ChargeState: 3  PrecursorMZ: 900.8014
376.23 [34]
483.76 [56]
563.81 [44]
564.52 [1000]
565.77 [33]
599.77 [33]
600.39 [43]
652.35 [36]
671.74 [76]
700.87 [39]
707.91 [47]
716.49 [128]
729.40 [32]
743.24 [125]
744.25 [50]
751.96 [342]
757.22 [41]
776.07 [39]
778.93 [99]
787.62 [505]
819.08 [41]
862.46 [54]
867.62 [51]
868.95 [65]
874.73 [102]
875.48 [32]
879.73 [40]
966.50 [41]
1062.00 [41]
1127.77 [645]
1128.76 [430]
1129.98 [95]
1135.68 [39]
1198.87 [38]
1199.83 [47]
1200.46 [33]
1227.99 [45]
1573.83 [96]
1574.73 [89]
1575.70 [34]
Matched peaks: 564.52 = y8^2, 1127.77 = y8, 787.62 = b15^2, 1128.76 = y8 M+1, 751.96 = b14^2, 716.49 = b13^2, 743.24 = b14-H2O^2 or b14-NH3^2, 1573.83 = b15, 1574.73 = b15 M+1, 671.74 = b12-H2O^2, 862.46 = y5, 1199.83 = y21^2, 757.22 = y13^2, 1198.87 = y9, 652.35 = y3, 376.23 = y1
Peptide: (+42.01)-MEANQQTQQSTAAAAPPAPILYK(+229.16)
Conf.: high, 90%
Formula: C115[13C]4H191N30[15N]O38S; Matched intensity: 76%; Backbone bonds with an ion: 8 of 22; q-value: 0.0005; Order not fixed by the main ion series: M1-E2, A3-S10, T11-A13, P16-A18, P19-I20, L21-Y22

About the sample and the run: The sample was prepared from Paratrimastix pyriformis. Sample conditions: material: cells; tmt channels: differential centrifugation subcellular fractions (LOPIT). Proteins were cut into peptides with trypsin. MS2 spectra: CID, acquired on Orbitrap Fusion. MS2 resolution: low (0.5 m/z tolerance).